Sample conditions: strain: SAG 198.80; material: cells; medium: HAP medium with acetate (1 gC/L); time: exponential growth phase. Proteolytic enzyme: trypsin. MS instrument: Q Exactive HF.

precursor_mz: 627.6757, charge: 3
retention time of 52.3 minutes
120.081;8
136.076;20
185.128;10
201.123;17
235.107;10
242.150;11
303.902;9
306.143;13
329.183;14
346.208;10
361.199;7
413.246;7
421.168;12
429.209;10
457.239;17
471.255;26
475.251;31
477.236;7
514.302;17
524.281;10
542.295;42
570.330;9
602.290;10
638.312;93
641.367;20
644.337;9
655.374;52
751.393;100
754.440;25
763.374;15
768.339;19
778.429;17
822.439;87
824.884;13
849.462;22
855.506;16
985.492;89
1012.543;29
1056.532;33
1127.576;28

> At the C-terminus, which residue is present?
It is lysine (K).

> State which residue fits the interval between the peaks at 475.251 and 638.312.
A difference of 163.061 is observed; it matches tyrosine (Y), residue mass 163.063.

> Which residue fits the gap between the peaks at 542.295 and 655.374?
The two peaks differ by 113.079; this matches leucine or isoleucine (L/I), residue mass 113.084.

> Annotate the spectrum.
imm Y 136.076; b2 185.128; y2-NH3 201.123; AY internal 235.107; GAL internal 242.150; AAY internal 306.143; y3-NH3 329.183; y3 346.208; YEQ internal 421.168; y4-H2O 457.239; b6 471.255; y4 475.251; ALYE internal 477.236; b7-H2O 524.281; b7 542.295; y5 638.312; b8 655.374; y6 751.393; b9 754.440; y7 822.439; y8 985.492; y9 1056.532; y10 1127.576

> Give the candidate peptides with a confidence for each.
1. IAAASGALVAAYALYEQAK (99%)

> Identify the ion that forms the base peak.
The peak at m/z 751.393 is the ion y6, which here means the last 6 residues (LYEQAK), charge 1+.

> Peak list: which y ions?
y3, y4, y5, y6, y7, y8, y9 and y10.

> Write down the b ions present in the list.
b2, b6, b7, b8 and b9.

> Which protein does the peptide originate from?
C-22 sterol desaturase (PPAR00522_LOCUS12747, A0A7S0V0I1, Polytomella parva), residues 37 to 55.